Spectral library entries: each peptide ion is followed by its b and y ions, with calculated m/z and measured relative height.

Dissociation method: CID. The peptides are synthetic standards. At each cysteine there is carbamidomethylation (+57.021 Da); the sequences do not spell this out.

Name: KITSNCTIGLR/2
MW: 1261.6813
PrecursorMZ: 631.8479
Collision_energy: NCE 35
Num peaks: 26
242.186 6 b2
280.182 1 y5++
288.203 2 y2
343.234 3 b3
345.224 11 y3
360.197 1 y6++
403.197 1 b7++
417.219 1 y7++
430.266 2 b4
458.309 6 y4
460.735 1 y8++
488.250 1 b9++
511.258 2 y9++
544.309 3 b5
559.356 10 y5
567.800 8 y10++
704.340 1 b6
719.387 12 y6
805.387 1 b7
833.430 13 y7
918.471 5 b8
920.462 26 y8
975.493 2 b9
1021.510 100 y9
1088.577 6 b10
1134.594 29 y10

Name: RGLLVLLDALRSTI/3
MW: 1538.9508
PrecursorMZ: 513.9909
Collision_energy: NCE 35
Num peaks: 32
164.111 1 b3++
214.130 1 b2
233.150 3 y2
270.187 2 b5++
295.187 1 y5++
320.182 7 y3
326.729 4 b6++
327.214 1 b3
330.706 2 y6++
383.271 18 b7++
388.219 4 y7++
440.784 12 b8++
444.761 5 y8++
476.283 58 y4
476.303 58 b9++
532.845 11 b10++
539.366 7 b5
589.367 21 y5
607.379 2 y11++
610.896 34 b11++
652.450 18 b6
654.411 11 b12++
660.404 7 y6
663.921 3 y12++
692.432 1 y13++
704.935 100 b13++
765.535 3 b7
775.431 15 y7
880.561 4 b8
888.515 2 y8
951.599 4 b9
1001.599 1 y9

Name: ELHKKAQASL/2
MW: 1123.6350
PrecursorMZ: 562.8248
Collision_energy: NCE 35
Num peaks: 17
219.134 4 y2
290.171 7 y3
380.193 17 b3
418.230 10 y4
418.243 10 b7++
441.761 100 y8++
489.267 17 y5
497.277 60 b9++
498.303 67 y9++
508.288 17 b4
617.362 40 y6
636.383 4 b5
707.420 5 b6
745.457 30 y7
835.478 16 b7
882.516 11 y8
993.548 4 b9

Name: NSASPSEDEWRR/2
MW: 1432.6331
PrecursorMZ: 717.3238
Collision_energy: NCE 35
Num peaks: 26
202.082 2 b2
273.119 9 b3
331.220 3 y2
360.151 9 b4
445.709 1 y6++
457.204 4 b5
489.225 3 y7++
517.299 38 y3
537.752 32 y8++
544.236 1 b6
581.268 33 y9++
616.786 30 y10++
630.268 4 b11++
646.342 100 y4
660.302 19 y11++
673.279 5 b7
761.369 21 y5
788.306 20 b8
890.411 1 y6
917.348 9 b9
977.444 1 y7
1074.496 11 y8
1103.428 1 b10
1161.528 4 y9
1232.565 1 y10
1259.529 22 b11

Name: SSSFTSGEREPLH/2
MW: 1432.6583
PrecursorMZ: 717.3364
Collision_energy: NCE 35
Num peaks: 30
262.103 1 b3
269.161 3 y2
366.214 17 y3
409.172 1 b4
419.214 1 y7++
462.730 2 y8++
470.212 2 b9++
495.256 3 y4
510.219 3 b5
513.254 14 y9++
583.260 2 b11++
586.788 18 y10++
597.251 2 b6
630.304 38 y11++
639.802 2 b12++
651.357 25 y5
654.273 1 b7
673.820 10 y12++
780.400 7 y6
783.316 3 b8
837.421 32 y7
924.453 41 y8
939.417 9 b9
1025.501 45 y9
1068.459 45 b10
1165.512 4 b11
1172.569 3 y10
1259.601 1 y11
1278.596 100 b12
1346.634 1 y12

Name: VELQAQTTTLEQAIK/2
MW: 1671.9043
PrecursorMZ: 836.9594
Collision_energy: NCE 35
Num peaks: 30
260.197 2 y2
331.234 8 y3
342.202 7 b3
452.261 2 y8++
459.293 20 y4
470.261 14 b4
502.785 1 y9++
541.298 23 b5
588.335 53 y5
602.333 1 y11++
666.362 15 y12++
669.357 27 b6
701.419 27 y6
722.904 75 y13++
770.404 18 b7
787.425 5 y14++
802.467 44 y7
871.452 8 b8
903.515 64 y8
972.500 6 b9
1004.562 91 y9
1085.584 17 b10
1132.621 80 y10
1203.658 100 y11
1214.626 19 b11
1331.717 19 y12
1342.685 11 b12
1413.722 12 b13
1444.801 5 y13
1526.806 31 b14

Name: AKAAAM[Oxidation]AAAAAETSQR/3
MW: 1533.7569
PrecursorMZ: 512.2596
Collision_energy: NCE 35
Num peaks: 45
175.119 7 y1
195.608 1 y3++
200.139 4 b2
207.129 1 b5++
246.132 1 y4++
271.176 3 b3
280.647 1 b6++
303.178 16 y2
310.654 3 y5++
316.165 4 b7++
342.214 9 b4
346.172 9 y6++
351.684 15 b8++
381.691 15 y7++
387.202 29 b9++
390.210 50 y3
413.251 6 b5
417.209 6 y8++
422.721 64 b10++
452.728 2 y9++
458.239 100 b11++
488.246 7 y10++
491.257 73 y4
522.761 25 b12++
560.286 7 b6
561.764 3 y11++
573.285 44 b13++
597.283 2 y12++
616.801 12 b14++
620.300 61 y5
631.323 10 b7
668.320 11 y14++
680.830 18 b15++
691.337 37 y6
702.360 13 b8
732.367 1 y15++
762.374 13 y7
773.397 22 b9
833.411 8 y8
844.435 16 b10
904.448 1 y9
915.472 7 b11
975.485 1 y10
1044.514 1 b12
1232.594 1 b14

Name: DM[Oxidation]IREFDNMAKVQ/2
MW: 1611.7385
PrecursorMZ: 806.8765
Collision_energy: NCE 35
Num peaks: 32
246.145 2 y2
263.070 1 b2
374.240 13 y3
376.154 1 b3
403.197 1 y7++
445.277 3 y4
462.200 1 b7++
519.221 2 b8++
532.255 2 b4
541.253 1 y9++
576.317 2 y5
584.742 4 b9++
619.303 1 y10++
620.260 3 b10++
661.297 5 b5
675.845 4 y11++
684.308 6 b11++
690.360 18 y6
733.842 100 b12++
749.363 20 y12++
808.366 1 b6
923.393 24 b7
952.456 1 y8
1037.436 5 b8
1081.498 1 y9
1168.476 12 b9
1237.599 1 y10
1239.513 41 b10
1350.683 1 y11
1367.608 9 b11
1466.677 2 b12
1497.719 1 y12

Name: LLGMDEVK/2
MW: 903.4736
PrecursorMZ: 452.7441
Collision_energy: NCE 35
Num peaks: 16
147.113 1 y1
227.175 21 b2
246.181 2 y2
284.197 1 b3
311.149 1 y5++
339.660 1 y6++
375.224 1 y3
396.202 1 y7++
415.237 1 b4
490.251 3 y4
530.264 1 b5
621.291 2 y5
659.307 2 b6
678.313 100 y6
758.375 1 b7
791.397 6 y7

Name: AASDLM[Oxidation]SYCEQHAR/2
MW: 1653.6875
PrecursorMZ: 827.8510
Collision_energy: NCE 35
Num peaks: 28
246.156 3 y2
345.140 7 b4
383.215 22 y3
458.225 11 b5
482.209 3 y7++
511.274 30 y4
599.242 9 y9++
605.260 1 b6
640.316 20 y5
655.784 50 y10++
692.292 2 b7
713.298 29 y11++
740.795 32 b13++
756.814 64 y12++
792.333 49 y13++
800.347 74 y6
855.355 30 b8
963.410 32 y7
1015.386 6 b9
1050.442 100 y8
1144.429 2 b10
1197.478 38 y9
1272.487 3 b11
1310.562 9 y10
1409.546 17 b12
1425.589 7 y11
1480.583 9 b13
1512.621 6 y12

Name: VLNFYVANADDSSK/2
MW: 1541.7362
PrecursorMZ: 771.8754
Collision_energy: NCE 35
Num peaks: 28
234.145 3 y2
321.177 4 y3
327.203 9 b3
404.178 1 y8++
436.204 7 y4
474.271 11 b4
535.243 1 y10++
551.231 14 y5
608.778 1 y11++
622.268 15 y6
637.334 19 b5
665.799 16 y12++
722.341 4 y13++
736.311 71 y7
736.403 71 b6
807.348 100 y8
807.440 100 b7
906.416 69 y9
921.483 4 b8
992.520 6 b9
1069.480 57 y10
1107.547 4 b10
1216.548 17 y11
1222.574 4 b11
1309.606 2 b12
1330.591 16 y12
1396.638 1 b13
1443.675 1 y13

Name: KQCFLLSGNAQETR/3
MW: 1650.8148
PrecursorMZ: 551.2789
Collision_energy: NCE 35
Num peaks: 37
175.119 7 y1
209.099 1 b3++
257.161 2 b2
267.138 5 y4++
276.167 30 y2
302.656 6 y5++
339.176 19 b5++
359.678 11 y6++
388.188 21 y7++
395.718 46 b6++
405.209 47 y3
417.191 12 b3
431.704 58 y8++
439.234 46 b7++
467.744 19 b8++
488.246 24 y9++
524.766 28 b9++
533.268 100 y4
544.788 56 y10++
560.284 43 b10++
564.260 17 b4
604.305 35 y5
618.323 6 y11++
624.314 31 b11++
677.344 63 b5
688.835 36 b12++
718.348 33 y6
739.359 24 b13++
762.367 9 y13++
775.369 30 y7
790.428 58 b6
862.401 37 y8
877.460 18 b7
934.482 8 b8
975.485 7 y9
1048.524 2 b9
1119.562 5 b10